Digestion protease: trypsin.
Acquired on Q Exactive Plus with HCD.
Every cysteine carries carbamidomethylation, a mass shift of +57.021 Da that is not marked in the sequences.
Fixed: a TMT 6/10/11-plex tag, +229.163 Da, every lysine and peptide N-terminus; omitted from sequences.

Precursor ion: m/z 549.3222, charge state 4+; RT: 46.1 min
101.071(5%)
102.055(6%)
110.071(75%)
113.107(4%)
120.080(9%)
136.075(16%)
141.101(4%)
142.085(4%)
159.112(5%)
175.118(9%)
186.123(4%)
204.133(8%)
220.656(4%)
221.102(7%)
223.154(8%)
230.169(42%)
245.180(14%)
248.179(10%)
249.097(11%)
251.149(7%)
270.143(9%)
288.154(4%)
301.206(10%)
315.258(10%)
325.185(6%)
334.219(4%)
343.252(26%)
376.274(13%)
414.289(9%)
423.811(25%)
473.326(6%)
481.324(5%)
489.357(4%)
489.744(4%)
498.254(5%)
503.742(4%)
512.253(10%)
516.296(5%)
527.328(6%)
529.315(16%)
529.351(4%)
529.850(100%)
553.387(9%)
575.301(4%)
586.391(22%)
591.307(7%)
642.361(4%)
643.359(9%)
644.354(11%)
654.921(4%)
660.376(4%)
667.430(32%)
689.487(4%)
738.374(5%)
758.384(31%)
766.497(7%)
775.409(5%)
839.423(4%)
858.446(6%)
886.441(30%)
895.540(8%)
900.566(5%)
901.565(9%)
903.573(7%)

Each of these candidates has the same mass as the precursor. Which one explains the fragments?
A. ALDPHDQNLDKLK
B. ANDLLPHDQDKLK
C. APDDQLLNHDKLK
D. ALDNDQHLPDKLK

Answer: D

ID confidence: 0.99
What each peak is: 101.071 Q immonium, 110.071 H immonium, 223.154 int. HL-CO, 230.169 tag ion, 245.180 y2++, 251.149 int. HL, 301.206 b1, 376.274 y1, 414.289 b2, 423.811 y3++, 481.324 y4++, 489.357 y2, 503.742 b7-NH3++, 512.253 b7++, 529.315 b3, 529.850 y5++, 586.391 y6++, 643.359 b4, 654.921 y7++, 758.384 b5, 858.446 a6, 886.441 b6